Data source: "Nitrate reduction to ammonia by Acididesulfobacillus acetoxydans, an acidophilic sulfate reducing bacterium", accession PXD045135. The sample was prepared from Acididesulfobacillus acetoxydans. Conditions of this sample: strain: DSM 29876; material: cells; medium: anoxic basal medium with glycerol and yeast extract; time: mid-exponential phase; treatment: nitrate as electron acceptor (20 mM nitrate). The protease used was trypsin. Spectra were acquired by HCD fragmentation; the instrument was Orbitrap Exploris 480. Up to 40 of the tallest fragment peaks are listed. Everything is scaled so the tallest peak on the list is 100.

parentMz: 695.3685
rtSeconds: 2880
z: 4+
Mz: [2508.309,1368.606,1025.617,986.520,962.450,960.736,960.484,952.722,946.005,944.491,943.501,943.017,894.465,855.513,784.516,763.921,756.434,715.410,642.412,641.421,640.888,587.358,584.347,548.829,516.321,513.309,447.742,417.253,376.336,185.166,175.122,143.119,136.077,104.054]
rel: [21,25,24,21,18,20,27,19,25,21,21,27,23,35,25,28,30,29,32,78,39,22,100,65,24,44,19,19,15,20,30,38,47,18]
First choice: GIGFNAVTEAYEDMIAAGIVDPAKVAR
Assignment confidence: high, 90%
Molecular formula: C123H196N32O39S
Backbone bonds with an ion: 10 of 26
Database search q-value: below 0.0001
Protein match: Chaperonin GroEL (groEL, A0A8S0XW11)
Location: 472-498
Residues whose order the peaks leave open: G1-A10, Y11-E12, D13-M14, G18-I19, P22-A26
Fragment matches:
104.054 → imm. M
136.077 → imm. Y
143.119 → a2
175.122 → y1
513.309 → y10²⁺
548.829 → y11²⁺
584.347 → y12²⁺
640.888 → y13²⁺
641.421 → y6
756.434 → y7
763.921 → y15²⁺
855.513 → y8
960.484 → b10
1025.617 → y10